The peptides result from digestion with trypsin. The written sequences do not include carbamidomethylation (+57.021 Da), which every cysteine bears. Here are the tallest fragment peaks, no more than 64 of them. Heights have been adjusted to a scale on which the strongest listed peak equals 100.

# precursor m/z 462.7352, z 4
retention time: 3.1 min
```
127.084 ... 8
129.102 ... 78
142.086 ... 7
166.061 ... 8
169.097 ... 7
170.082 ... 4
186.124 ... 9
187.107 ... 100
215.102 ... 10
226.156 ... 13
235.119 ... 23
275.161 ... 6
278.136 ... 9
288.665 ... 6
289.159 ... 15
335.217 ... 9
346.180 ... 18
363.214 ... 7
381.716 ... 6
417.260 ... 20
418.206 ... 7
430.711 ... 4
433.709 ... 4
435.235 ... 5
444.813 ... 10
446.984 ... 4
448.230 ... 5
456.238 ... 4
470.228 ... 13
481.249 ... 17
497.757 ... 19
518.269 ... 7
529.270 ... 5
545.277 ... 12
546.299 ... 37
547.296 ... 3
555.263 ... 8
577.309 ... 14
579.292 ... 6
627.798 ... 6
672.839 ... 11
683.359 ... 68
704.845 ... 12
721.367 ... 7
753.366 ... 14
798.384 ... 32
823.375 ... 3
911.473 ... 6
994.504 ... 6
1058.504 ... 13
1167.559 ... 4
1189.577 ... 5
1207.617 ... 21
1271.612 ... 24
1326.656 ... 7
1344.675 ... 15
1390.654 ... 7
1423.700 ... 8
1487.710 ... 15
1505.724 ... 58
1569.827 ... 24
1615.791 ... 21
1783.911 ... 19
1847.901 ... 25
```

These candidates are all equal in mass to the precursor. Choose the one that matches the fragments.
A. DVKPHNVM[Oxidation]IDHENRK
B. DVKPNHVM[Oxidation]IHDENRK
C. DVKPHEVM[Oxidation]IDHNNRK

A, namely DVKPHNVM[Oxidation]IDHENRK. Matches among the b and y ions: 18 for A, 14 for B and 10 for C.

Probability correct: 99%
Fragment matches:
y3	417.260
y4	546.299
y5	683.359
y6	798.384
y7	911.473
y7(2+)	456.238
y8	1058.504
y9(2+)	579.292
y10	1271.612
y11(2+)	704.845
y11(3+)	470.228
y12	1505.724
y12(2+)	753.366
y13(3+)	545.277
b2	215.102
b5	577.309
b5(2+)	289.159
b6(2+)	346.180
y1-H2O	129.102
y4-NH3	529.270
y8-CH4SO	994.504
y10-CH4SO	1207.617
y10-NH3(2+)	627.798
y11-CH4SO	1344.675
y11-H2O	1390.654
y11-CH4SO(2+)	672.839
y12-H2O	1487.710
y12-CH4SO(2+)	721.367
y13-CH4SO	1569.827
y13-H2O	1615.791
a2	187.107
internal KP	226.156
internal PH	235.119
internal KPH	363.214
internal PHNV	448.230